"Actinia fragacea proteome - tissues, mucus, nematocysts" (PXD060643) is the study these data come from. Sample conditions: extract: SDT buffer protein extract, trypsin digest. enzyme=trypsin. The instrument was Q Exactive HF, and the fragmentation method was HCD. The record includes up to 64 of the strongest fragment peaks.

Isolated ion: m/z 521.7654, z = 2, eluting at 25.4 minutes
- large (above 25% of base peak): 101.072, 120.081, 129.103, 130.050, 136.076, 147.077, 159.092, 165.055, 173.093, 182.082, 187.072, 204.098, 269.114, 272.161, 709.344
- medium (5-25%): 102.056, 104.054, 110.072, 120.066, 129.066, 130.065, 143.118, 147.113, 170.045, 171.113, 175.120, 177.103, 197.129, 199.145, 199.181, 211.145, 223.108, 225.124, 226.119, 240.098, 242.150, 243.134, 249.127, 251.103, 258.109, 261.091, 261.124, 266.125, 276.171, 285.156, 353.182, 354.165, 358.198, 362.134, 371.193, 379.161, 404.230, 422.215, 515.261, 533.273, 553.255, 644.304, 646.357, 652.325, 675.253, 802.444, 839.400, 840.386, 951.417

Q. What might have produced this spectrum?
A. FKQELQSY [99%]

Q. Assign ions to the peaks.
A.
m/z 182.082: y1
m/z 136.076: Y immonium
m/z 120.081: F immonium
m/z 269.114: y2
m/z 101.072: Q immonium
m/z 102.056: E immonium
m/z 371.193: internal QEL
m/z 276.171: b2
m/z 404.230: b3
m/z 251.103: y2-H2O
m/z 379.161: y3-H2O
m/z 533.273: b4
m/z 646.357: b5
m/z 353.182: internal QEL-H2O
m/z 515.261: b4-H2O

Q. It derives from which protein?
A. Major antigen-like (LOC116302485, A0A6P8ILG1, Actinia tenebrosa), residues 1247 to 1254.

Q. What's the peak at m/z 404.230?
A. The peak at m/z 404.230 is b3: the first 3 residues (FKQ), charge 1+.

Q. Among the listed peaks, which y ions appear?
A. y1 and y2.

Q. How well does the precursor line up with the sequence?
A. theoretical_mz=521.7638; error=+3.0 ppm.